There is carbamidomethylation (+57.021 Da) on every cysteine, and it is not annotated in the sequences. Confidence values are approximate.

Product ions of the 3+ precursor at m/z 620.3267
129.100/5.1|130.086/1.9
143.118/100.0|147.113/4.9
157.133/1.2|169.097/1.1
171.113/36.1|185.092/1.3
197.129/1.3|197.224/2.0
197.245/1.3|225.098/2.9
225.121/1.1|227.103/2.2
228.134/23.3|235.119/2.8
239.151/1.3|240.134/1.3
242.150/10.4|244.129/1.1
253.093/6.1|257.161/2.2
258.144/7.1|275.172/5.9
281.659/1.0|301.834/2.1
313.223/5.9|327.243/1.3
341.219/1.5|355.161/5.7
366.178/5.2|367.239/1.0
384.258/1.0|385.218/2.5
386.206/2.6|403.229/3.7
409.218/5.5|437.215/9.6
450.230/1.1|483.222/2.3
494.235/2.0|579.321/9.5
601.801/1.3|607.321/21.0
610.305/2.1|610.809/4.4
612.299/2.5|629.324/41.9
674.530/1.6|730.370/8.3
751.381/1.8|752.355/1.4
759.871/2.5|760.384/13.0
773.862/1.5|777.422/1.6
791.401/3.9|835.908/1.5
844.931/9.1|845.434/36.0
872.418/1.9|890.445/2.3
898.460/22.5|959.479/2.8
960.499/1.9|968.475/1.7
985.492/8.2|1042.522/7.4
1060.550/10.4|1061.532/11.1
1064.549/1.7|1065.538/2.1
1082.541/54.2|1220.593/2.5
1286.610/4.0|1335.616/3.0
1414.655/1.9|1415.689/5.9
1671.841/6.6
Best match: AVGLAIDHPSPATPEQQK
Chance of being right: 0.99
PTMs: none | Molecular formula: C81H131N23O27 | Theoretical neutral mass: 1857.9585 Da | Mass error: -0.1 ppm | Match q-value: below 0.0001 | Precursor neutral mass: 1857.958 Da
Peak annotations: 143.118 [a2]; 1082.541 [y10]; 629.324 [y5]; 171.113 [b2]; 228.134 [b3]; 898.460 [y8]; 242.150 [GLA internal]; 437.215 [AIDH internal]; 844.931 [y16++]; 730.370 [y6]; 985.492 [y9]; 258.144 [y2-NH3]; 1671.841 [y16-NH3]; 253.093 [DH internal]; 313.223 [a4]; 275.172 [y2]; 355.161 [PEQ internal]; 366.178 [IDH internal]; 129.100 [y1-H2O]; 147.113 [y1]; 403.229 [y3]; 225.098 [DH-CO internal]; 235.119 [HP internal]; 386.206 [y3-NH3]; 759.871 [y14++]; 612.299 [y5-NH3]; 385.218 [y3-H2O]; 483.222 [PEQQ internal]; 227.103 [PE internal]; 257.161 [y2-H2O]; 610.305 [y11++]; 130.086 [y1-NH3]; 968.475 [y9-NH3]; 777.422 [b8]; 341.219 [b4]; 185.092 [PS internal]; 169.097 [PA internal]

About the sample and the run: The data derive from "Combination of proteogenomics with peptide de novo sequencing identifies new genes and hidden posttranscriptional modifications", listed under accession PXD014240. The sample analysed here came from Sordaria macrospora. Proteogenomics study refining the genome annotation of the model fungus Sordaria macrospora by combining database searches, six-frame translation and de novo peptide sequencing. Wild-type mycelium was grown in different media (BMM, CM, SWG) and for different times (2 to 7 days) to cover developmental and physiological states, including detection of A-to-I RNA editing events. Sample details: strain: R19027 (wild type); genotype: wild type; genome: PRJNA391581; material: mycelium; time: 7 days; medium: BMM liquid medium; method: trypsin digestion, pH 8. The digesting enzyme was trypsin.